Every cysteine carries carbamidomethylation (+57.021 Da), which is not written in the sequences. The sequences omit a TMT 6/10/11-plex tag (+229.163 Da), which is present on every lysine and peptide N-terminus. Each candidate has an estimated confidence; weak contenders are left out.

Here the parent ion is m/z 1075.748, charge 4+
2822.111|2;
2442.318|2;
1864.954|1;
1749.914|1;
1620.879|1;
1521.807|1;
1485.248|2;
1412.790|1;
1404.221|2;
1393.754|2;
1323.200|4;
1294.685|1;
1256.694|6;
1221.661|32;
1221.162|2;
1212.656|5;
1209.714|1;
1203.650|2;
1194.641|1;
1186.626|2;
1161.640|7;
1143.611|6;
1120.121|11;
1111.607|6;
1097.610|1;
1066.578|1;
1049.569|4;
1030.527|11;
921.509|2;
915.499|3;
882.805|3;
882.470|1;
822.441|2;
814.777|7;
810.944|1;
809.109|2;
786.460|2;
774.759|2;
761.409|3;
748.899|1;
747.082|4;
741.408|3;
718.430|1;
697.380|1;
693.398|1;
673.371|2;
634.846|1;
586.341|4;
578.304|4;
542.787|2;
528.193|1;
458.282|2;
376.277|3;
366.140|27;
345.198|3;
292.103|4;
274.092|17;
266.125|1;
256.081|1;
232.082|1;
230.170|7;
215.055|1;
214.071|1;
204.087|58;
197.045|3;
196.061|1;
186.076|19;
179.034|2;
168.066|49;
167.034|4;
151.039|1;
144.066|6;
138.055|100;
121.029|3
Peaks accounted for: 376.277 = y1, 718.430 = y4, 1209.714 = y8, 345.198 = b1, 458.282 = b2, 586.341 = b3, 673.371 = b4, 786.460 = b5, 915.499 = b6, 1030.527 = b7, 1143.611 = b8, 1256.694 = b9, 1393.754 = b10, 697.380 = b10(2+), 1521.807 = b11, 761.409 = b11(2+), 1620.879 = b12, 810.944 = b12(2+), 1749.914 = b13, 138.055 = HexNAc fragment oxonium, 144.066 = HexNAc fragment oxonium, 168.066 = HexNAc-2H2O oxonium, 186.076 = HexNAc-H2O oxonium, 204.087 = HexNAc oxonium, 274.092 = NeuAc-H2O oxonium, 292.103 = NeuAc oxonium, 366.140 = HexHexNAc oxonium, 528.193 = Hex2HexNAc oxonium, 747.082 = Y0(3+), 814.777 = Y1(3+), 1120.121 = Y0(2+), 1221.661 = Y1(2+), 1294.685 = Y1+Fuc(2+), 1323.200 = Y2(2+), 1404.221 = Y3(2+), 1485.248 = Y4(2+), 2442.318 = Y1, 266.125 = internal HQ, 230.170 = tag ion
Best candidate: DLQSLEDILHQVEN[Glycan:HexNAc4Hex5Fuc1NeuAc1]K via the M+1 peak
Est. probability: 90%
Modified residues: an N-glycan of composition HexNAc4Hex5Fuc1NeuAc1 on N14; Molecular formula: C171[13C]8H294N28[15N]2O89; Calculated mass: 4297.9611 Da; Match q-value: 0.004; Observed mass: 4298.963 Da (M+1 peak); Order not shown by the fragments: none

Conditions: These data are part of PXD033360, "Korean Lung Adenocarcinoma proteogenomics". The specimen is from Homo sapiens. Conditions of this sample: material: lung tissue; clinical group: never-smoker lung adenocarcinoma without EGFR or ALK alteration; extract: tryptic peptides, high-pH reversed-phase fraction, global proteome; fraction: 12. The digest was prepared with trypsin. Spectra from Q Exactive, fragmentation method HCD.